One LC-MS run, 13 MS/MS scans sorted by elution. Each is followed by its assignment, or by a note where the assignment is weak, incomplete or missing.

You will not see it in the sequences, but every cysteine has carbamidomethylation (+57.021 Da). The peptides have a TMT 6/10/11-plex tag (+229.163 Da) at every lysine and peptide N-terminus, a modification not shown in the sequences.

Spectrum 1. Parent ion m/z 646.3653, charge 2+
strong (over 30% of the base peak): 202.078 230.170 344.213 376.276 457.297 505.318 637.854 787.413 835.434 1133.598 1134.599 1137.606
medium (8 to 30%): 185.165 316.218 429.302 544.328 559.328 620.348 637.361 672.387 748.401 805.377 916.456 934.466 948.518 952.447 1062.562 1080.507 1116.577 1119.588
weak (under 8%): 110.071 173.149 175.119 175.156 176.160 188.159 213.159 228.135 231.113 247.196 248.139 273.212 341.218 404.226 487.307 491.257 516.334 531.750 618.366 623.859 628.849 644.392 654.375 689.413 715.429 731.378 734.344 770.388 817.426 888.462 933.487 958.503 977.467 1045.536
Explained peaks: 376.276 y1 +K, 505.318 y2 +E, 620.348 y3 +D, 748.401 y4 +Q, 835.434 y5 +S, 948.518 y6 +L, 344.213 b1 +N, 457.297 b2 +L, 544.328 b3 +S, 672.387 b4 +Q, 787.413 b5 +D, 916.456 b6 +E, 487.307 y2-H2O, 731.378 y4-NH3, 817.426 y5-H2O, 654.375 b4-H2O, 770.388 b5-NH3, 316.218 a1, 429.302 a2, 516.334 a3, 644.392 a4, 888.462 a6, 637.361 p-H2O++, 637.854 p-NH3++, 230.170 intact tag
Peptide candidates:
* NLSQDEK	fairly confident
Molecular formula: C49[13C]8H96N12[15N]2O19
Bonds covered: 6 of 6

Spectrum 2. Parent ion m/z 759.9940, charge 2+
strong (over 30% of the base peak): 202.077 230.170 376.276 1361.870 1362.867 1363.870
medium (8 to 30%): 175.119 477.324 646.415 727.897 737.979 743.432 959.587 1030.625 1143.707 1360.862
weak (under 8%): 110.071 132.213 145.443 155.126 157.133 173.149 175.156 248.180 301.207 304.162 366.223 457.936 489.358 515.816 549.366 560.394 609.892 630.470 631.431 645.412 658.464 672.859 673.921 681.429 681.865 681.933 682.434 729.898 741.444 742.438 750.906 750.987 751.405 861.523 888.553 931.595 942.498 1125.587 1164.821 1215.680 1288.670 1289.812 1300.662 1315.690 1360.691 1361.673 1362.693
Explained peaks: 376.276 y1 +K, 489.358 y2 +I, 560.394 y3 +A, 631.431 y4 +A, 861.523 y6 +TE, 609.892 y7++ +K, 301.207 b1 +A, 658.464 b2 +K, 888.553 b4 +TE, 959.587 b5 +A, 1030.625 b6 +A, 515.816 b6++, 1143.707 b7 +I, 630.470 a2, 931.595 a5, 750.987 p-H2O++, 230.170 intact tag
Peptide candidates:
* AKTEAAIK	leaning

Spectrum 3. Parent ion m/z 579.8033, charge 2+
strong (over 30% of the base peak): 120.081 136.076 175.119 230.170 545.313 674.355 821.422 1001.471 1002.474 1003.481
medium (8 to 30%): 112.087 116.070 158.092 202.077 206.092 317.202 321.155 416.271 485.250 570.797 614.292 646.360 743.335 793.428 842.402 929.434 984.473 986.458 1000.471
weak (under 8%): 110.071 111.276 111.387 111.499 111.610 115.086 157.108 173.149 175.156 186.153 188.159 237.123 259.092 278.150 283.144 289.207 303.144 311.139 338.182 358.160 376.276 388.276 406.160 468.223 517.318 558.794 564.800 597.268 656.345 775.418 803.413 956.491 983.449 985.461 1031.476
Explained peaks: 175.119 y1 +R, 338.182 y2 +Y, 485.250 y3 +F, 614.292 y4 +E, 743.335 y5 +E, 842.402 y6 +V, 317.202 b1 +S, 416.271 b2 +V, 545.313 b3 +E, 674.355 b4 +E, 821.422 b5 +F, 157.108 y1-H2O, 158.092 y1-NH3, 321.155 y2-NH3, 468.223 y3-NH3, 597.268 y4-NH3, 656.345 b4-H2O, 803.413 b5-H2O, 289.207 a1, 388.276 a2, 517.318 a3, 646.360 a4, 793.428 a5, 570.797 p-H2O++, 259.092 internal-EE, 283.144 internal-FY-CO, 311.139 internal-FY, 358.160 internal-VEE, 406.160 internal-EEF, 112.087 Imm-R-NH3, 120.081 Imm-F, 136.076 Imm-Y, 230.170 intact tag
Peptide candidates:
* SVEEFYR	fairly confident
Molecular formula: C50[13C]4H80N11[15N]O16
Bonds covered: 6 of 6

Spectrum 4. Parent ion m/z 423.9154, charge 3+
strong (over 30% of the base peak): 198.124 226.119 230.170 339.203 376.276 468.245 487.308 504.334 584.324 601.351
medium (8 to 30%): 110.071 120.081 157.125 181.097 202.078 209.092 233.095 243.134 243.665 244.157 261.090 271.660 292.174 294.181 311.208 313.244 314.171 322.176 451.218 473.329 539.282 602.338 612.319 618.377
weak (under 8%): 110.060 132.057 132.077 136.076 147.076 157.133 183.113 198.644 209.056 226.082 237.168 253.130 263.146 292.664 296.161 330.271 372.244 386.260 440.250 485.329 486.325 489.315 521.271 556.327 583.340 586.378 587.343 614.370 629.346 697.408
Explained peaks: none
Peptide candidates: unknown

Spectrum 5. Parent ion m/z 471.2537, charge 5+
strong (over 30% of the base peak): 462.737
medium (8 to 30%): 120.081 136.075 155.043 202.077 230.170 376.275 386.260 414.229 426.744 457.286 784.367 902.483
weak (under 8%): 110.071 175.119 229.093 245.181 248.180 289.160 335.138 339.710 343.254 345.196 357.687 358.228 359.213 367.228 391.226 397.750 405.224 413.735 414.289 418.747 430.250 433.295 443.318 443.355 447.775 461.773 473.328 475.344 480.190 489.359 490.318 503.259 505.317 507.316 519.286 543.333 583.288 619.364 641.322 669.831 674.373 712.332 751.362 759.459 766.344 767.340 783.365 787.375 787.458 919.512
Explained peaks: 376.275 y1 +K, 475.344 y2 +V, 345.196 b1 +D, 461.773 b4++ +YGK, 519.286 b5++ +D, 641.322 b7++ +ED, 669.831 b8++ +G, 751.362 b9++ +Y, 136.075 Imm-Y, 230.170 intact tag
Peptide candidates:
* DYGKDEDGYVNYVK	fairly confident
Molecular formula: C98[13C]12H165N20[15N]3O33
Bonds covered: 8 of 13

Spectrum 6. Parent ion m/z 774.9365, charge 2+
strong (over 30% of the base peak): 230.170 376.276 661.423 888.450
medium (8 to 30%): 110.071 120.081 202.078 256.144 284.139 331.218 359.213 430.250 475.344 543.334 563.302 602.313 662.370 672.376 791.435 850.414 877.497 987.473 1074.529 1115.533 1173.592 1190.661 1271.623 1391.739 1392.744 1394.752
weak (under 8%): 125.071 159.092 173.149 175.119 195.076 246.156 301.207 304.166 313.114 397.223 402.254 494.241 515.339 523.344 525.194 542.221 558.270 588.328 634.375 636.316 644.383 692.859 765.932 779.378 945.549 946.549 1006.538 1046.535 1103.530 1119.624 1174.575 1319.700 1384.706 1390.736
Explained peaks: 376.276 y1 +K, 877.497 y5, 1006.538 y6 +E, 1119.624 y7 +I, 301.207 b1 +A, 430.250 b2 +E, 543.334 b3 +I, 672.376 b4 +E, 1173.592 b8, 402.254 a2, 515.339 a3, 644.383 a4, 765.932 p-H2O++, 159.092 Imm-W, 230.170 intact tag
Peptide candidates:
* AEIESWIDK	leaning

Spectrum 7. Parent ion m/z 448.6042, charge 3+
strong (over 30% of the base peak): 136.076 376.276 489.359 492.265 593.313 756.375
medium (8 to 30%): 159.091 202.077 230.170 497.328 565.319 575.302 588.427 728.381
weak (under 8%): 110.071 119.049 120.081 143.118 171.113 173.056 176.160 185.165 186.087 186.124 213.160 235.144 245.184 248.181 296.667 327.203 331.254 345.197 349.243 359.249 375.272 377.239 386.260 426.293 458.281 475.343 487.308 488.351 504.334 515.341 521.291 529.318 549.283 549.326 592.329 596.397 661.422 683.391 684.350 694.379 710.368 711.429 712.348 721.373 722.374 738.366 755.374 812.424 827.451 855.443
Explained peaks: 376.276 y1 +K, 489.359 y2 +I, 245.184 y2++, 588.427 y3 +V, 377.239 b1 +F, 492.265 b2 +D, 593.313 b3 +T, 756.375 b4 +Y, 855.443 b5 +V, 359.249 y1-NH3, 575.302 b3-H2O, 738.366 b4-H2O, 349.243 a1, 565.319 a3, 728.381 a4, 827.451 a5, 185.165 internal-VI-CO, 213.160 internal-VI, 120.081 Imm-F, 136.076 Imm-Y, 230.170 intact tag
Peptide candidates:
* FDTYVIK	fairly confident
Molecular formula: C59[13C]8H104N10[15N]2O16
Bonds covered: 6 of 6

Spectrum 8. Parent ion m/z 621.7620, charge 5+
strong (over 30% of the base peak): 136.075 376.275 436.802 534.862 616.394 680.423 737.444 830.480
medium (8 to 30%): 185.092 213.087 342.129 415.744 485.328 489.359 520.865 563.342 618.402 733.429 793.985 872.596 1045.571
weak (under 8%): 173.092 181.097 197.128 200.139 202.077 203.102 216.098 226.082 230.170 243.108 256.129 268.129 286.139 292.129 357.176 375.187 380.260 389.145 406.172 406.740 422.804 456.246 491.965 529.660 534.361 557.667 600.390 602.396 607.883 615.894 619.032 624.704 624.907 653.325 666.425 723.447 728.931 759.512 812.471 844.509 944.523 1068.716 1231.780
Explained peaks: 376.275 y1 +K, 489.359 y2 +I, 618.402 y3 +E, 733.429 y4 +D, 830.480 y5 +P, 415.744 y5++, 944.523 y6 +N, 1045.571 y7 +T, 759.512 b3 +KAT, 380.260 b3++, 872.596 b4 +I, 436.802 b4++, 485.328 b5++ +P, 1068.716 b6 +V, 534.862 b6++, 1231.780 b7 +Y, 616.394 b7++, 680.423 b8++ +Q, 737.444 b9++ +N, 793.985 b10++ +I, 844.509 b11++ +T, 600.390 y3-H2O, 812.471 y5-H2O, 406.740 y5-H2O++, 607.883 b7-NH3++, 728.931 b9-NH3++, 173.092 internal-AT, 185.092 internal-PD-CO, 197.128 internal-PV, 203.102 internal-TT, 213.087 internal-PD, 216.098 internal-TN, 243.108 internal-QN, 292.129 internal-YQ, 342.129 internal-PDE, 375.187 internal-TTTA, 406.172 internal-YQN, 136.075 Imm-Y, 230.170 intact tag
Peptide candidates:
* KATIPVYQNITTTAVTNPDEIK	confident
Molecular formula: C131[13C]12H237N30[15N]3O42
Bonds covered: 16 of 21

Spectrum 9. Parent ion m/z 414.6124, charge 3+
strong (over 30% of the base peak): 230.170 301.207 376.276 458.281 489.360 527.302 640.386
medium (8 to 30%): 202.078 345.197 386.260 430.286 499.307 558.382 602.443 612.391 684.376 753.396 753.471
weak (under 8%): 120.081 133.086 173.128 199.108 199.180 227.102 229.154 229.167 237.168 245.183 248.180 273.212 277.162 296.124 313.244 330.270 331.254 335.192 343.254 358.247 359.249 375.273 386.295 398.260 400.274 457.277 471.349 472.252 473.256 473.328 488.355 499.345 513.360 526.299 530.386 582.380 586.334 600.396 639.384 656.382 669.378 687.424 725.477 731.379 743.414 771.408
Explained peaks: 376.276 y1 +K, 489.360 y2 +L, 245.183 y2++, 602.443 y3 +L, 301.207 b1 +A, 398.260 b2 +P, 527.302 b3 +E, 640.386 b4 +I, 753.471 b5 +L, 359.249 y1-NH3, 471.349 y2-H2O, 273.212 a1, 499.307 a3, 612.391 a4, 725.477 a5, 199.108 internal-PE-CO, 227.102 internal-PE, 230.170 intact tag
Peptide candidates:
* APEILLK	fairly confident
Molecular formula: C53[13C]8H106N10[15N]2O14
Bonds covered: 6 of 6

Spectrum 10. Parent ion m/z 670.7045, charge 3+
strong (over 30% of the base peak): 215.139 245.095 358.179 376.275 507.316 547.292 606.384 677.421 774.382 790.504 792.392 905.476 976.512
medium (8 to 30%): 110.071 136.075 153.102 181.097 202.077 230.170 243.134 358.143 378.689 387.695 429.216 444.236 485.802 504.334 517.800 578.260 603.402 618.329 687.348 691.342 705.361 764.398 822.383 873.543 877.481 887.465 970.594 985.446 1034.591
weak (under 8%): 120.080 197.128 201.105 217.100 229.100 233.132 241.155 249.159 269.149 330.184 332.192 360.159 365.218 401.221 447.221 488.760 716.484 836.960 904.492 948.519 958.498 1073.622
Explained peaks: none
Peptide candidates: not identified

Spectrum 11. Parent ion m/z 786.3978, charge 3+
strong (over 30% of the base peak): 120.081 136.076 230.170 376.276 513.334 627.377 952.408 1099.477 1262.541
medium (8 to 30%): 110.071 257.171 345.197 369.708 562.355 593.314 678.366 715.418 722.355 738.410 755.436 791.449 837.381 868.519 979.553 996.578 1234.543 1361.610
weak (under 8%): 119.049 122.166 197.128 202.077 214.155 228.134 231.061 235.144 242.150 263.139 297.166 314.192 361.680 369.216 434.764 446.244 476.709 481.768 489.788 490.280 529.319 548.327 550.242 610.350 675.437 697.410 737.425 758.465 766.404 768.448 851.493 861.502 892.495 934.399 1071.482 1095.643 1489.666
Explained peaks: 376.276 y1 +K, 513.334 y2 +H, 257.171 y2++, 627.377 y3 +N, 314.192 y3++, 755.436 y4 +Q, 868.519 y5 +I, 434.764 y5++, 996.578 y6 +Q, 1095.643 y7 +V, 548.327 y7++, 345.197 b1 +D, 446.244 b2 +T, 593.314 b3 +F, 722.355 b4 +E, 837.381 b5 +D, 952.408 b6 +D, 1099.477 b7 +F, 1262.541 b8 +Y, 1361.610 b9 +V, 1489.666 b10 +Q, 610.350 y3-NH3, 737.425 y4-H2O, 738.410 y4-NH3, 369.708 y4-NH3++, 851.493 y5-NH3, 979.553 y6-NH3, 490.280 y6-NH3++, 934.399 b6-H2O, 1071.482 a7, 1234.543 a8, 214.155 internal-QI-CO, 228.134 internal-VQ, 231.061 internal-DD, 235.144 internal-YV-CO, 242.150 internal-QI, 263.139 internal-YV, 110.071 Imm-H, 120.081 Imm-F, 136.076 Imm-Y, 230.170 intact tag
Peptide candidates:
* DTFEDDFYVQIQNHK	confident
Molecular formula: C101[13C]8H159N23[15N]2O33
Bonds covered: 14 of 14

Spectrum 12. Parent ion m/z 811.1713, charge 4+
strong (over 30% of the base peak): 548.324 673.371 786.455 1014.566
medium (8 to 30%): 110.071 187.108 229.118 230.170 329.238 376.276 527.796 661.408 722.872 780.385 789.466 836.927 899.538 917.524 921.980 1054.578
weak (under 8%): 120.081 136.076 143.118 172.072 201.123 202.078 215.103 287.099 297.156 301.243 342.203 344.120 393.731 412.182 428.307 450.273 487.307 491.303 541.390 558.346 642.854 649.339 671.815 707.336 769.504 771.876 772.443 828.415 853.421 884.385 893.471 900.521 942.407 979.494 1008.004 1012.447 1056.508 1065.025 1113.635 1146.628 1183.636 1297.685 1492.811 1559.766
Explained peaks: 376.276 y1 +K, 491.303 y2 +D, 548.324 y3 +G, 661.408 y4 +I, 789.466 y5 +Q, 917.524 y6 +Q, 1054.578 y7 +H, 527.796 y7++, 1183.636 y8 +E, 649.339 y9++ +N, 722.872 y10++ +F, 1559.766 y11 +D, 780.385 y11++, 836.927 y12++ +I, 893.471 y13++ +I, 921.980 y14++ +G, 979.494 y15++ +D, 1008.004 y16++ +G, 1065.025 y17++ +N, 329.238 b1 +V, 487.307 b3 +TG, 558.346 b4 +A, 673.371 b5 +D, 786.455 b6 +I, 899.538 b7 +I, 1014.566 b8 +D, 1113.635 b9 +V, 772.443 y5-NH3, 771.876 y11-NH3++, 828.415 y12-NH3++, 1056.508 y17-NH3++, 301.243 a1, 172.072 internal-NG, 187.108 internal-DV-CO, 201.123 internal-DI-CO, 215.103 internal-DV, 229.118 internal-DI, 287.099 internal-NGD, 342.203 internal-DII, 344.120 internal-NGDG, 110.071 Imm-H, 120.081 Imm-F, 230.170 intact tag
Peptide candidates:
* VTGADIIDVNGDGIIDFNEHQQIGDK	confident
Molecular formula: C135[13C]8H227N35[15N]2O48
Bonds covered: 24 of 25

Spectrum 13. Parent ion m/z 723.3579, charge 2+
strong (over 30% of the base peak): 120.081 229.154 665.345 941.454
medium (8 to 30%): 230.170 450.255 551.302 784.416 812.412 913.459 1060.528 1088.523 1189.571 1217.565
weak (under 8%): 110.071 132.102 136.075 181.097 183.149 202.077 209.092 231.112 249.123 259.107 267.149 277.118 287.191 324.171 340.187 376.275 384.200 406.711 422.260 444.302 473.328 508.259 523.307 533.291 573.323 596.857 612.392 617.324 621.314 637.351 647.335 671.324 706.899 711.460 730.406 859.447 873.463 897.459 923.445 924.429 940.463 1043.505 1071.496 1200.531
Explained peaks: 132.102 y1 +L, 229.154 y2 +P, 287.191 b1 +G, 450.255 b2 +Y, 551.302 b3 +T, 665.345 b4 +N, 812.412 b5 +F, 941.454 b6 +E, 1088.523 b7 +F, 1217.565 b8 +E, 340.187 y3-H2O, 533.291 b3-H2O, 647.335 b4-H2O, 923.445 b6-H2O, 924.429 b6-NH3, 1071.496 b7-NH3, 1200.531 b8-NH3, 422.260 a2, 523.307 a3, 637.351 a4, 784.416 a5, 913.459 a6, 1060.528 a7, 1189.571 a8, 249.123 internal-FE-CO, 259.107 internal-FE-H2O, 277.118 internal-FE, 120.081 Imm-F, 136.075 Imm-Y, 230.170 intact tag
Peptide candidates:
* GYTNFEFEPL	confident
Molecular formula: C66[13C]4H97N12[15N]O20
Bonds covered: 9 of 9

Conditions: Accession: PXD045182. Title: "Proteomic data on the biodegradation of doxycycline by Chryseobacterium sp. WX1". Species: Chryseobacterium sp. P567. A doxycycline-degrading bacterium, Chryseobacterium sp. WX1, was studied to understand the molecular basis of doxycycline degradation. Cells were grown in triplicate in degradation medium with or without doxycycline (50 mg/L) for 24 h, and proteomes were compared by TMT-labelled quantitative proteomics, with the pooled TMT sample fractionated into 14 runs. Sample conditions: strain: WX1; material: cells; time: 24 h; medium: doxycycline degradation medium. Proteins were proteolysed with trypsin. Setup: Orbitrap Exploris 480, HCD.